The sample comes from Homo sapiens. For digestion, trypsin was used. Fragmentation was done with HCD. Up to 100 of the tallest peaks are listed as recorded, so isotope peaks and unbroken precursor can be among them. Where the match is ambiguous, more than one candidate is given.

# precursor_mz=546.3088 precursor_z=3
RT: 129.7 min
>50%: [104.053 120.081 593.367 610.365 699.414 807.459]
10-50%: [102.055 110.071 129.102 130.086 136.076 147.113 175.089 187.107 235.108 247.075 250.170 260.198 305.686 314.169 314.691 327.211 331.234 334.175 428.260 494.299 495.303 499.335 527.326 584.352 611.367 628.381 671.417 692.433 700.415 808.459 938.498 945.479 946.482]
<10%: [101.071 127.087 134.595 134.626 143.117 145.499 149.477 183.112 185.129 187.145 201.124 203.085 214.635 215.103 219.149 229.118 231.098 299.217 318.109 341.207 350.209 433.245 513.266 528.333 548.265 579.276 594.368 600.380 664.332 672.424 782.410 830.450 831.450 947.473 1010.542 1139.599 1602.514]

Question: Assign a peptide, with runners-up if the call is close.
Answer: (+42.01)-RKTVTAMDVVYALK, probability 99%

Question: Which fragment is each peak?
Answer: 104.053 -> imm(M) | 129.102 -> y1-H2O | 130.086 -> y1-NH3 | 136.076 -> imm(Y) | 147.113 -> y1 | 175.089 -> int. AM-CO | 183.112 -> int. TV-H2O | 185.129 -> int. AL | 187.107 -> int. DV-CO | 201.124 -> int. TV | 203.085 -> int. AM | 214.635 -> b3(2+) | 215.103 -> int. DV | 235.108 -> int. YA | 247.075 -> int. MD | 260.198 -> y2 | 299.217 -> a2 | 305.686 -> b5-H2O(2+) | 314.169 -> int. DVV | 314.691 -> b5(2+) | 318.109 -> int. AMD | 327.211 -> b2 | 331.234 -> y3 | 334.175 -> int. VYA | 341.207 -> b6-H2O(2+) | 350.209 -> b6(2+) | 428.260 -> b3 | 433.245 -> int. VVYA | 494.299 -> y4 | 495.303 -> y4 M+1 | 499.335 -> a4 | 527.326 -> b4 | 528.333 -> b4 M+1 | 593.367 -> y5 | 594.368 -> y5 M+1 | 600.380 -> a5 | 610.365 -> b5-H2O | 611.367 -> b5-H2O M+1 | 628.381 -> b5 | 671.417 -> a6 | 672.424 -> a6 M+1 | 692.433 -> y6 | 699.414 -> b6 | 700.415 -> b6 M+1 | 807.459 -> y7 | 808.459 -> y7 M+1 | 830.450 -> b7 | 831.450 -> b7 M+1 | 938.498 -> y8 | 945.479 -> b8 | 946.482 -> b8 M+1